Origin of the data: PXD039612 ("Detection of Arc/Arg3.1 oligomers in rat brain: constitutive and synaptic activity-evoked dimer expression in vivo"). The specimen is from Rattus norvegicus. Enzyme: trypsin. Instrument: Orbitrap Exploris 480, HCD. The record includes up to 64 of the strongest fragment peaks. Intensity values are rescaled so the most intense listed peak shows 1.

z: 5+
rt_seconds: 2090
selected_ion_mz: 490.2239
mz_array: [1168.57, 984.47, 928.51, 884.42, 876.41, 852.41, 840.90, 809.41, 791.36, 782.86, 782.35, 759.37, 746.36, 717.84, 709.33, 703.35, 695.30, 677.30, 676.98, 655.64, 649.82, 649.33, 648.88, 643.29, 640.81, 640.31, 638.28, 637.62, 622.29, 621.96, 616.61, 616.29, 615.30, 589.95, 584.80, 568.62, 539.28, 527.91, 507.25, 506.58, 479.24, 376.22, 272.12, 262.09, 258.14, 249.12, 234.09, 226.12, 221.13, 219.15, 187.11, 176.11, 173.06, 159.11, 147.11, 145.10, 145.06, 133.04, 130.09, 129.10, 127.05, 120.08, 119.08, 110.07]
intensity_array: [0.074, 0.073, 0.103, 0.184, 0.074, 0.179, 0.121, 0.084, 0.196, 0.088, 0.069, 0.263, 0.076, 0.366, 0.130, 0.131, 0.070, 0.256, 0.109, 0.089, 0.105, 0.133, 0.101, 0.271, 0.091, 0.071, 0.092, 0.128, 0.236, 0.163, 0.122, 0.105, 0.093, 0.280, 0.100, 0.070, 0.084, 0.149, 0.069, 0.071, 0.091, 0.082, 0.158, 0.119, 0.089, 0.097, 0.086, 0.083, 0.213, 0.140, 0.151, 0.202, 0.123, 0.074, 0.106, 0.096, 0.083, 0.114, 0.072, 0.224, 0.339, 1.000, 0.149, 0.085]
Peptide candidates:
1. GDVFTC[+57.0215]SVM[+15.9949]HEALHNH[+57.0215]YTQK: 0.35
2. GDVFTC[+57.0215]SVM[+15.9949]HEALH[+57.0215]NHYTQK: 0.35
3. other: 0.30
These differ only in where the modification sits.
Measured neutral mass: 2446.083 Da
Fragment annotation for the leading candidate: 110.07 is imm. H; 120.08 is imm. F; 129.10 is y1-H2O; 130.09 is y1-NH3; 133.04 is imm. C(cam); 145.06 is a2; 147.11 is y1; 159.11 is SV-CO internal; 173.06 is b2; 187.11 is SV internal; 221.13 is FT-CO internal; 234.09 is TC[+57.0215]-CO internal; 249.12 is FT internal; 258.14 is y2-NH3; 262.09 is TC[+57.0215] internal; 272.12 is b3; 376.22 is y3; 527.91 is y12+++; 539.28 is y4; 584.80 is y9++; 589.95 is y14+++; 640.31 is y10-H2O++; 640.81 is y10-NH3++; 643.29 is y15+++; 676.98 is y16+++; 709.33 is y11-NH3++; 717.84 is y11++; 759.37 is y12-CH4SO++; 782.35 is y12-H2O++; 782.86 is y12-NH3++; 791.36 is y12++; 840.90 is y13++; 852.41 is y14-CH4SO++; 884.42 is y14++; 984.47 is y7; 1168.57 is y9